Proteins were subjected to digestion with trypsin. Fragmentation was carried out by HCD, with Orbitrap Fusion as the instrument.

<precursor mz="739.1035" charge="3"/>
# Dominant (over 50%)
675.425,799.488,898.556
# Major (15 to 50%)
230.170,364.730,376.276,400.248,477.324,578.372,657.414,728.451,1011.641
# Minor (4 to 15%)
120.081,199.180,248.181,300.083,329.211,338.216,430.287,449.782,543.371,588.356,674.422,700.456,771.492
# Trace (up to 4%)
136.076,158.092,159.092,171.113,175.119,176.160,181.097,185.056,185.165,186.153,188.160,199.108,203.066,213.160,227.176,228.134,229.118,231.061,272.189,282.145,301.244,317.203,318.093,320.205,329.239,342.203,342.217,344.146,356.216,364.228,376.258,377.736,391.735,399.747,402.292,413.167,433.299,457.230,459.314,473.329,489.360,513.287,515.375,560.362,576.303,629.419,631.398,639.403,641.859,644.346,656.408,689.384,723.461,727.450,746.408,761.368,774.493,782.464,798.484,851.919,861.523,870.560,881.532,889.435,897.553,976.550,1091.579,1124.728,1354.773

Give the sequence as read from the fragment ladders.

The precursor at m/z 739.1035 with charge 3+ has a neutral mass of 2214.289 Da.

y series from the C-terminal end, starting value H2O + H+ (19.018):
y1 376.276: +357.258 = K(+229.16)
y2 477.324: +101.048 = T
y3 578.372: +101.048 = T
y4 675.425: +97.053 = P
y5 774.493: +99.068 = V
y6 861.523: +87.030 = S
y7 976.550: +115.027 = D
y8 1091.579: +115.029 = D
Gap from the last y ion to MH+: 1123.72 = a stretch that the mass alone does not identify

b ladder (N-terminus first), start = proton (1.007):
b1 317.203: +316.196 = S with the terminal +229.16
b2 430.287: +113.084 = L/I
b3 543.371: +113.084 = L/I
b4 657.414: +114.043 = N
b5 728.451: +71.037 = A
b6 799.488: +71.037 = A
b7 898.556: +99.068 = V
b8 1011.641: +113.085 = L/I
b9 1124.728: +113.087 = L/I
b11 1354.773: +230.045 = tentatively D + D

Peptide: (+229.16)-SILNAAVLIDDSVPTTK(+229.16) | calculated mass: 2214.288 Da. The masses do not tell L from I, so that choice is not read from the ladders.

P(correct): 99%
Ion assignments: internal AV = 171.113 | internal PT-H2O = 181.097 | internal DS-H2O = 185.056 | internal VL-CO = 185.165 | internal PT = 199.108 | internal IL-CO = 199.180 | internal DS = 203.066 | internal VL = 213.160 | internal IL = 227.176 | internal LN = 228.134 | internal ID = 229.118 | cleaved tag = 230.170 | internal DD = 231.061 | internal DDS-H2O = 300.083 | b1+ = 317.203 | internal DDS = 318.093 | y4-H2O++ = 329.211 | y4++ = 338.216 | internal LID = 342.203 | internal IDD = 344.146 | y1+ = 376.276 | a2+ = 402.292 | b2+ = 430.287 | internal LIDD = 457.230 | y2-H2O+ = 459.314 | y2+ = 477.324 | a3+ = 515.375 | b3+ = 543.371 | y3-H2O+ = 560.362 | y3+ = 578.372 | a4+ = 629.419 | b4-H2O+ = 639.403 | b4+ = 657.414 | y4+ = 675.425 | a5+ = 700.456 | b5+ = 728.451 | a6+ = 771.492 | y5+ = 774.493 | b6-NH3+ = 782.464 | b6+ = 799.488 | y6+ = 861.523 | a7+ = 870.560 | b7-NH3+ = 881.532 | b7+ = 898.556 | y7+ = 976.550 | b8+ = 1011.641 | y8+ = 1091.579 | b9+ = 1124.728 | b11+ = 1354.773